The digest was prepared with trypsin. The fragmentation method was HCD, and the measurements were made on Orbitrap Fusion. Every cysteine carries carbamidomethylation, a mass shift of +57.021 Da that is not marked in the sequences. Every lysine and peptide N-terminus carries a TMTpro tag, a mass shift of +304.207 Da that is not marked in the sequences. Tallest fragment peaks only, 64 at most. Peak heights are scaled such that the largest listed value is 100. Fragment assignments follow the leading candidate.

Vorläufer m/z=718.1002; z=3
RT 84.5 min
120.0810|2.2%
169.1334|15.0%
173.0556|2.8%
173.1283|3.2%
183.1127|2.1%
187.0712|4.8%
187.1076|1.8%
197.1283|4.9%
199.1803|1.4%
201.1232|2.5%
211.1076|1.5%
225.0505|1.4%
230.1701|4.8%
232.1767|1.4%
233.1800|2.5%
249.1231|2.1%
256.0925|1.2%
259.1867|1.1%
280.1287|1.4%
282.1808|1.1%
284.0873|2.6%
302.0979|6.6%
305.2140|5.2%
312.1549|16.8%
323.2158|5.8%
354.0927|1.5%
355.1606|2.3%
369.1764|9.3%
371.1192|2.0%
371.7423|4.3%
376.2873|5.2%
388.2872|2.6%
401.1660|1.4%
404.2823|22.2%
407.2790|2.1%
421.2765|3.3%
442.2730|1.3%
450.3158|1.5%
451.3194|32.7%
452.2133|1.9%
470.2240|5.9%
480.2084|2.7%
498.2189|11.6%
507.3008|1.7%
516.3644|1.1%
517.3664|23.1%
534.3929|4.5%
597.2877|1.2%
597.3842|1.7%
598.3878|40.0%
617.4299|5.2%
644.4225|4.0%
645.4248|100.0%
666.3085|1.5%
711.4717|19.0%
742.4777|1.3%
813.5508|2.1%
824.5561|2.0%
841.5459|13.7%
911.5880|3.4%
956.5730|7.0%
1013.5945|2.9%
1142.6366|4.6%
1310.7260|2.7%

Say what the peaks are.
| m/z | ion |
|---|---|
| 120.0810 | F immonium |
| 169.1334 | int PV-CO |
| 173.0556 | int DG |
| 173.1283 | int SI-CO |
| 183.1127 | int SI-H2O |
| 187.0712 | int GE |
| 187.1076 | int VS |
| 197.1283 | int PV |
| 201.1232 | int SI |
| 284.0873 | int DGE-H2O |
| 302.0979 | int DGE |
| 305.2140 | cleaved tag |
| 312.1549 | int PVD |
| 369.1764 | int PVDG |
| 376.2873 | a1 |
| 401.1660 | int VDGE |
| 404.2823 | b1 |
| 451.3194 | y1 |
| 498.2189 | int PVDGE |
| 517.3664 | b2 |
| 597.2877 | int PVDGEV |
| 598.3878 | y2 |
| 617.4299 | a3 |
| 645.4248 | b3 |
| 711.4717 | y3 |
| 742.4777 | b4 |
| 813.5508 | a5 |
| 824.5561 | y4 |
| 841.5459 | b5 |
| 911.5880 | y5 |
| 956.5730 | b6 |
| 1013.5945 | b7 |
| 1142.6366 | b8 |
| 1310.7260 | b10-H2O |

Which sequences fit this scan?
{"VLQPVDGEVSILFK": "99%"}

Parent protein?
CD166 antigen (Alcam, O35112), residues 176 to 189.